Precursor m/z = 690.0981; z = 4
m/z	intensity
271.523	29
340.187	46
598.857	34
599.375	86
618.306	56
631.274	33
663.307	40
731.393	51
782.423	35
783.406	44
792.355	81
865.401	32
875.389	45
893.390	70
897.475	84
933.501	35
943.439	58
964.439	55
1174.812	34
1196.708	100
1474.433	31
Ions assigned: 340.19: int(PEI); 598.86: y10^2+; 599.38: y5; 663.31: b5; 782.42: y13^2+; 792.36: b6; 865.40: a7; 875.39: b7-H2O; 893.39: b7; 897.48: y15^2+; 964.44: b8; 1196.71: y10
First choice: VYREDETATEETHPVSWKPEIIK (0.90)
Elemental formula: C123H189N31O41
Intensity explained: 66%
Cleavages seen: 7 of 22
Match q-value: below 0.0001
Source protein: Pleiotropic regulator 1 (Plrg1, Q922V4)
Residues whose order the peaks leave open: V1-D5, T9-E10, E11-H13, P14-K18, P19-K23

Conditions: The biological source of the sample is Mus musculus. The protein sample was treated with trypsin for digestion. Which instrument and fragmentation? Orbitrap Exploris 480 and HCD.